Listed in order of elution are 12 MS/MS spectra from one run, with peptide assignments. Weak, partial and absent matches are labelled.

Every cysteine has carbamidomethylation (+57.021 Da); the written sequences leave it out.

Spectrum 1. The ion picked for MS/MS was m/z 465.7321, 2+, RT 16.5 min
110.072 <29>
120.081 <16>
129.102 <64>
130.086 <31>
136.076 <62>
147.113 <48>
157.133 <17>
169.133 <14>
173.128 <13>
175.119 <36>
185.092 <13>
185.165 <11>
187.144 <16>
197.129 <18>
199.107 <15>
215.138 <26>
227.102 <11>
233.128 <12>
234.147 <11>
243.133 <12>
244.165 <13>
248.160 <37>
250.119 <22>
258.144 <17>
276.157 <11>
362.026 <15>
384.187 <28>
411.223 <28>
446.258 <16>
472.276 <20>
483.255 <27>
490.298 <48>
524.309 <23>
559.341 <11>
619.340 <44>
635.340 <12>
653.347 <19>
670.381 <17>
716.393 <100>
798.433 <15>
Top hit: NYEIYTK
Confidence: probable
Chemical formula: C43H63N9O14
Protein: Transcription factor A, mitochondrial (LOC102654682, A0A7M7L1Z9)
Protein positions: 103-109
Precursor neutral mass: 929.450 Da
Stretches of unproven order: N1-Y2
Interpreted peaks: 147.113 is y1 +K | 248.160 is y2 +T | 411.223 is y3 +Y | 524.309 is y4 +I | 653.347 is y5 +E | 129.102 is y1-H2O | 130.086 is y1-NH3 | 635.340 is y5-H2O | 250.119 is a2 | 136.076 is immonium Y

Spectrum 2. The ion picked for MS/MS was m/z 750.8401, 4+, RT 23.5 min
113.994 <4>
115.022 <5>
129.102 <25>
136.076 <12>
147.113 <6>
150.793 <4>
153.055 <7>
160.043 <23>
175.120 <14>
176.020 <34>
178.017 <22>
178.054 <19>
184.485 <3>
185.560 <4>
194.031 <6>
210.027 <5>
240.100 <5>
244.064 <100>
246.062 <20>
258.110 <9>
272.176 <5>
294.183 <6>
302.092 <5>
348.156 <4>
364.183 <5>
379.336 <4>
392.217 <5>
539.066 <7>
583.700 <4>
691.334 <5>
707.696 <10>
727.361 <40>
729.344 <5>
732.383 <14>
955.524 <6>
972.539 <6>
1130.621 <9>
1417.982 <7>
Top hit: not identified
Precursor neutral mass: 2999.331 Da

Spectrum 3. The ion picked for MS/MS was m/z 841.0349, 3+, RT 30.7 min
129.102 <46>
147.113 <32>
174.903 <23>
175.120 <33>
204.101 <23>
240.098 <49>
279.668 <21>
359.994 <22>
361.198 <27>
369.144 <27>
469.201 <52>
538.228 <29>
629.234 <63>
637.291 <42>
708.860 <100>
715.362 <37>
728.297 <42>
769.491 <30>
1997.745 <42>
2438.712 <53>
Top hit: unassigned
Precursor neutral mass: 2520.083 Da

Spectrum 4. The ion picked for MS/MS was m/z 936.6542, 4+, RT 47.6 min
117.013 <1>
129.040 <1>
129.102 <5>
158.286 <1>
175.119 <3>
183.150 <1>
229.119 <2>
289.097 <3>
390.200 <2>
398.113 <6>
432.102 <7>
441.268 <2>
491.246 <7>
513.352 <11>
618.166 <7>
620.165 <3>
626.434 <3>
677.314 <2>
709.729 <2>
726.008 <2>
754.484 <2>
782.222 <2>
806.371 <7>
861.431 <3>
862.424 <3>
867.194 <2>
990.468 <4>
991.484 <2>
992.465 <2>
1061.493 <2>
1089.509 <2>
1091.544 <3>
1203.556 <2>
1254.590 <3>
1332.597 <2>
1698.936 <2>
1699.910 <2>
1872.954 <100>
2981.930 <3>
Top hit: not identified
Precursor neutral mass: 3742.588 Da

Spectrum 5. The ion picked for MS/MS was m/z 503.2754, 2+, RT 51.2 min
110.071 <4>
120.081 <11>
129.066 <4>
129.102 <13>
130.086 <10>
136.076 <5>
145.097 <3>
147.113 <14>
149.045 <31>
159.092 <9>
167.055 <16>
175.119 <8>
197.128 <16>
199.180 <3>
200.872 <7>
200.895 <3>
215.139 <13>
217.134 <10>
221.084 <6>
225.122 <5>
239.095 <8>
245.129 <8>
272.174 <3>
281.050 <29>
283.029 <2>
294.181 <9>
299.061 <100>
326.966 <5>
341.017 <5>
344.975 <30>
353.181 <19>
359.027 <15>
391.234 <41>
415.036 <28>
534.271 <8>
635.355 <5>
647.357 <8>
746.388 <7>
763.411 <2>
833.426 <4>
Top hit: ELQMLPFK
Confidence: probable
Chemical formula: C47H76N10O12S
Precursor neutral mass: 1004.536 Da
Stretches of unproven order: E1-L2, M4-L5
Interpreted peaks: 147.113 is y1 +K | 294.181 is y2 +F | 391.234 is y3 +P | 635.355 is y5 +ML | 763.411 is y6 +Q | 129.102 is y1-H2O | 130.086 is y1-NH3 | 746.388 is y6-NH3 | 225.122 is b2-H2O | 353.181 is b3-H2O | 215.139 is a2 | 120.081 is immonium F

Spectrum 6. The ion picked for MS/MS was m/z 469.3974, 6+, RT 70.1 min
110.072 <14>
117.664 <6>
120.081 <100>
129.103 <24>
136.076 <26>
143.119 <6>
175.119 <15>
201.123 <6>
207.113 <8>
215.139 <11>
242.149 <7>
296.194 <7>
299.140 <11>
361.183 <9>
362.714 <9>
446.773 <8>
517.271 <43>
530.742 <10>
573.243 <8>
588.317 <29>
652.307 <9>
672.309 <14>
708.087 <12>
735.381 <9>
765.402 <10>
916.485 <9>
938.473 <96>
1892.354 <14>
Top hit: not identified
Precursor neutral mass: 2810.341 Da

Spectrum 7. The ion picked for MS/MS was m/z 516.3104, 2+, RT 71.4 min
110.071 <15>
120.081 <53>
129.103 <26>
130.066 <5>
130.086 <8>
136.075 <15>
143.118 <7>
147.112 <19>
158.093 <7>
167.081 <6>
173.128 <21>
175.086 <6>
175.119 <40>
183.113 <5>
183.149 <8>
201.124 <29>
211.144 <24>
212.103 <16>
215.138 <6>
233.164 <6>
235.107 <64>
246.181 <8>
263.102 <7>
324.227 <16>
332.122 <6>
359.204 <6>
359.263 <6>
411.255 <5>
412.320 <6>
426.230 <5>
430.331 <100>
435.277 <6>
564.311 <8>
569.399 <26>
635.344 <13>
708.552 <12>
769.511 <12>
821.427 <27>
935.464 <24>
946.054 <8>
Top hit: DFSIPIIVK
Confidence: probable
Chemical formula: C50H82N10O13
Protein: Gephyrin isoform X1 (LOC552364, A0A7M7L048)
Protein positions: 537-545
Precursor neutral mass: 1030.606 Da
Stretches of unproven order: D1-F2, S3-I4, P5-I6
Interpreted peaks: 147.112 is y1 +K | 246.181 is y2 +V | 359.263 is y3 +I | 569.399 is y5 +PI | 769.511 is y7 +SI | 263.102 is b2 +DF | 129.103 is y1-H2O | 130.086 is y1-NH3 | 332.122 is b3-H2O | 235.107 is a2 | 324.227 is int(IPI) | 411.255 is int(SIPI) | 120.081 is immonium F

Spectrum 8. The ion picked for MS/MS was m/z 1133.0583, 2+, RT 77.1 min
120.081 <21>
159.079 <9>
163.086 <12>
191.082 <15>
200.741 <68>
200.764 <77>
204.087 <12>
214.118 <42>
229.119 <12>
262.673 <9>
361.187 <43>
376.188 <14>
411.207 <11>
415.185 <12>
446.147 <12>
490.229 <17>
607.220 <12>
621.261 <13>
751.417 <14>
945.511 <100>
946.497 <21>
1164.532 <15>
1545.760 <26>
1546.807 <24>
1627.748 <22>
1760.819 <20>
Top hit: VNFVEMPTDTSVPVGTEAMLK
Confidence: uncertain
Precursor neutral mass: 2264.102 Da
Interpreted peaks: 945.511 is y9 | 1545.760 is y15 | 214.118 is b2 +VN | 361.187 is b3 +F | 376.188 is int(FVE) | 415.185 is int(PTDT) | 490.229 is int(NFVE) | 120.081 is immonium F

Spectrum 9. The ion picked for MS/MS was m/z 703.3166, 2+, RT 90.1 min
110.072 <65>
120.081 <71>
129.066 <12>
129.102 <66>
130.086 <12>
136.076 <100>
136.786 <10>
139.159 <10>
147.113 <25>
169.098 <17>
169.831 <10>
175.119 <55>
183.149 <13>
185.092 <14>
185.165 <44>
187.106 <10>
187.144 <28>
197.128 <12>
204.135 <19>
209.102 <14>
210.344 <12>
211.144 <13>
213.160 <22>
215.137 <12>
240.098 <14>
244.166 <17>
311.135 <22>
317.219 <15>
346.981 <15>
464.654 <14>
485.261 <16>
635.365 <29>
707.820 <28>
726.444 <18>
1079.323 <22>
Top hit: no reliable match
Precursor neutral mass: 1404.619 Da

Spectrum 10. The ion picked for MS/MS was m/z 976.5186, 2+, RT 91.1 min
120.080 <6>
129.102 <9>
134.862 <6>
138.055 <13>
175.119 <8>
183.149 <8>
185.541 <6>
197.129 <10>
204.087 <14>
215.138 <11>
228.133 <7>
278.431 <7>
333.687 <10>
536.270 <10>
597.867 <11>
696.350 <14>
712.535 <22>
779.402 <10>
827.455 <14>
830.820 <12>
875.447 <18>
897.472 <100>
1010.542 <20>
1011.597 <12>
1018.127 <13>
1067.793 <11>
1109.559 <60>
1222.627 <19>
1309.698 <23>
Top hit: LGAVFNQISFPLEYTPR
Confidence: probable
Chemical formula: C92H138N22O25
Protein: Splicing factor 3B subunit 3 (LOC550935, A0A7M7MQU9)
Protein positions: 770-786
Precursor neutral mass: 1951.023 Da
Stretches of unproven order: L1-Q7, S9-F10, P11-P16
Interpreted peaks: 175.119 is y1 +R | 875.447 is y7 | 1109.559 is y9 +SF | 1222.627 is y10 +I | 228.133 is int(GAV) | 120.080 is immonium F

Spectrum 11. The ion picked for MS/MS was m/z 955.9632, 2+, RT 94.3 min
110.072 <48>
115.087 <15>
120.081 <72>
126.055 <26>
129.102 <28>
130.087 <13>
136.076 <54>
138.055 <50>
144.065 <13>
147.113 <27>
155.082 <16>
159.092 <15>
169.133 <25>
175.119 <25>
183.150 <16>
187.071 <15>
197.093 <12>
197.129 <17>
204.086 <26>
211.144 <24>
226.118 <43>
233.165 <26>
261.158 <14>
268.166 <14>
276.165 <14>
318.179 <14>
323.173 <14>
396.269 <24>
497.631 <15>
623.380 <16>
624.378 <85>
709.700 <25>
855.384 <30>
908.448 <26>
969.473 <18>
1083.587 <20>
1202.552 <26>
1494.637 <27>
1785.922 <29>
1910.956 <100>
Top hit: LFGVEYAYLSYQGEGSK
Confidence: uncertain
Precursor neutral mass: 1909.912 Da
Interpreted peaks: 147.113 is y1 +K | 855.384 is y8 | 1202.552 is y11 +AYL | 1494.637 is y13 +EY | 261.158 is b2 +LF | 318.179 is b3 +G | 129.102 is y1-H2O | 130.087 is y1-NH3 | 233.165 is a2 | 120.081 is immonium F | 136.076 is immonium Y

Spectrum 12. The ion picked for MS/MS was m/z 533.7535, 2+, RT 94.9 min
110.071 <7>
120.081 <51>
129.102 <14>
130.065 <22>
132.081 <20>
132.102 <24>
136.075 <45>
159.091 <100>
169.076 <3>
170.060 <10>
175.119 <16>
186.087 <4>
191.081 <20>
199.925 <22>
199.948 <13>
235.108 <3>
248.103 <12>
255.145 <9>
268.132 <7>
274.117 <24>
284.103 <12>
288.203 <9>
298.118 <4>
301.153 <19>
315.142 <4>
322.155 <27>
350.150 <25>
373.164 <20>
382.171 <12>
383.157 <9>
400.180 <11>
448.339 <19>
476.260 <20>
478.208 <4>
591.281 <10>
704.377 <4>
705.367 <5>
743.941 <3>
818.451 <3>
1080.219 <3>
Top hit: unidentified
Precursor neutral mass: 1065.492 Da

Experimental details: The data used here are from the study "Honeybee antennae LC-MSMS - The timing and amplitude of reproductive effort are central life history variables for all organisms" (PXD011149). Sample origin: Apis mellifera. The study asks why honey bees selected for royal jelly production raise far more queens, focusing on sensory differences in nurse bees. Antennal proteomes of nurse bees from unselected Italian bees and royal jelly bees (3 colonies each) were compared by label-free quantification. Proteins were cut into peptides with trypsin. Spectra were acquired on Q Exactive.